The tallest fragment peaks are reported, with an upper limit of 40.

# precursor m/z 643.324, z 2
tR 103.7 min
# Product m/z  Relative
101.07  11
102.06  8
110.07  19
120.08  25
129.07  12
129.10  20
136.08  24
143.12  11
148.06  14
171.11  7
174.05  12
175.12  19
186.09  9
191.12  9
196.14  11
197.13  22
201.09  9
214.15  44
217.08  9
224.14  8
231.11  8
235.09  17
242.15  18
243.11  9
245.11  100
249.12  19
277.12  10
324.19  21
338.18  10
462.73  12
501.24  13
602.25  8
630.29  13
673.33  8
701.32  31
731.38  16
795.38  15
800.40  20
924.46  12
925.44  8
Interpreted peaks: 148.06: y1 +E, 245.11: y2 +P, 242.15: b2 +QI, 224.14: b2-H2O, 324.19: b3-NH3, 924.46: b8-H2O, 925.44: b8-NH3, 462.73: b8-H2O 2+, 101.07: a1, 214.15: a2, 143.12: int. VA-CO, 171.11: int. VA, 197.13: int. VP, 201.09: int. AE, 338.18: int. THV, 501.24: int. YTHV, 102.06: E immonium, 110.07: H immonium, 136.08: Y immonium
Potential peptides:
1. QIVAEYTHVPE [tentative]
Precursor neutral mass: 1284.633 Da

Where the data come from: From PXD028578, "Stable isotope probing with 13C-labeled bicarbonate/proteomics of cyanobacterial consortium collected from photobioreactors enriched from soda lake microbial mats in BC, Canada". The biological source of the sample is Phormidium sp. OSCR. Recorded for this sample: material: cell pellet; treatment: 13C-bicarbonate (2% 13C); setting: stirred photobioreactor, 16:8 h light:dark. The proteins had been digested by trypsin. The instrument was Q Exactive, and the fragmentation method was HCD.